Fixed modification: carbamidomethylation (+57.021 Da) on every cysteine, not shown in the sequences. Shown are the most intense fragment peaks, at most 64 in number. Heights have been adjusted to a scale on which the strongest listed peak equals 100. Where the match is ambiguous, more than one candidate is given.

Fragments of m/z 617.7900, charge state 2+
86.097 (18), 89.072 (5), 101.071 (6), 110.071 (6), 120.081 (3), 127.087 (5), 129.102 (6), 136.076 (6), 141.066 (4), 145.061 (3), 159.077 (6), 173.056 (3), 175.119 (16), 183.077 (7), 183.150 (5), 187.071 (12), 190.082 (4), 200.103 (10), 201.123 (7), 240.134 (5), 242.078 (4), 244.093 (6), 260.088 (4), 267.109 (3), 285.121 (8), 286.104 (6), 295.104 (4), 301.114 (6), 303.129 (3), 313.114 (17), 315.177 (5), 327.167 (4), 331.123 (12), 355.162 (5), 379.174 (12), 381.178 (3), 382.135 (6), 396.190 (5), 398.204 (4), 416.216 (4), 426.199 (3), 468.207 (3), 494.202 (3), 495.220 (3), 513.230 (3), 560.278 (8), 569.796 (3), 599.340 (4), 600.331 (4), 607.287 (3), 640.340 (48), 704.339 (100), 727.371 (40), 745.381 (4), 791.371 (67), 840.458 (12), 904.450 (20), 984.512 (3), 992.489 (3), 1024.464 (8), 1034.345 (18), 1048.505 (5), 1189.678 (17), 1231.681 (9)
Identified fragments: y1 +R 175.119, y3 +M(+15.99)G 379.174, y4 +D 494.202, y5 +L 607.287, y6 +P 704.339, y7 +S 791.371, y7^2 396.190, y8 +L 904.450, y10 +GS 1048.505, b2 +AD 187.071, b3 +G 244.093, b4 +S 331.123, y3-CH4SO 315.177, y6-CH4SO 640.340, y7-CH4SO 727.371, y8-CH4SO 840.458, y10-CH4SO 984.512, b4-H2O 313.114, b5-H2O 426.199, b6-H2O 513.230, a2 159.077, a4 303.129, int. GS 145.061, int. DG 173.056, int. SL 201.123, int. DGS-H2O 242.078, int. DGS 260.088, immonium L/I 86.097
Best match: ADGSLSPLDM(+15.99)GR
Estimated probability: 0.99
PTMs: oxidation on M10
Chemical formula: C49H83N15O20S
Calculated monoisotopic mass: 1233.5660 Da
Precursor mass error: -0.4 ppm
Intensity explained: 68%
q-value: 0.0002
Neutral mass: 1233.565 Da

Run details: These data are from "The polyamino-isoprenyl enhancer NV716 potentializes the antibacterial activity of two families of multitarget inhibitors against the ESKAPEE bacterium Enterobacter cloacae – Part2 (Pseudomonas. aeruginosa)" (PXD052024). Sample organism: Pseudomonas aeruginosa BWHPSA046. Conditions of this sample: strain: PAO1; material: total cell lysate; extract: streptavidin enrichment of desthiobiotin-clicked proteins. Proteins were proteolysed with trypsin. Spectra were acquired on Q Exactive Plus. Fragments with a clear isotope pattern were recalculated as singly charged ions.